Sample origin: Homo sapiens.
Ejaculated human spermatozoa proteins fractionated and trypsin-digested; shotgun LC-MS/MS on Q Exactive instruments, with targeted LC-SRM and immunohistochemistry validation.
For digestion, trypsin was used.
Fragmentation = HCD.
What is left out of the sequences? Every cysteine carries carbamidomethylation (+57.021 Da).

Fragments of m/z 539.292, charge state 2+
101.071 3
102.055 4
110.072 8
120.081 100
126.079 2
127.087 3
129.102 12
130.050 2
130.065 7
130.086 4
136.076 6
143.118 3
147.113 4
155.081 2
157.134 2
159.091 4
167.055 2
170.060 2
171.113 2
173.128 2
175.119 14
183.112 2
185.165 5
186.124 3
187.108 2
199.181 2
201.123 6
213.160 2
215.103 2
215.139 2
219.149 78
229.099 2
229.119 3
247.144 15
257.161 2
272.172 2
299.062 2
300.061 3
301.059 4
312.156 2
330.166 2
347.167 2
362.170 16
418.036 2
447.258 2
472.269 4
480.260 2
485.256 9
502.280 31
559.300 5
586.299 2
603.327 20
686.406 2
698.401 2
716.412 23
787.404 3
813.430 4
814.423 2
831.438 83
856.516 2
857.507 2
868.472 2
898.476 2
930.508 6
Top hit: FVDLTPMVR
Conf.: high
Could also be: n/a
Modifications: none
Calculated mass: 1076.5689 Da
Neutral mass: 1076.569 Da
Order not shown by the fragments: P6-V8
Annotated peaks:
175.12,y1 +R
502.28,y4 +PMV
603.33,y5 +T
716.41,y6 +L
831.44,y7 +D
930.51,y8 +V
247.14,b2 +FV
362.17,b3 +D
257.16,y2-NH3
485.26,y4-NH3
586.30,y5-NH3
698.40,y6-H2O
813.43,y7-H2O
219.15,a2
187.11,int VD-CO
201.12,int DL-CO
215.10,int VD
215.14,int LT
229.10,int PM
229.12,int DL
312.16,int DLT-H2O
330.17,int DLT
120.08,Imm-F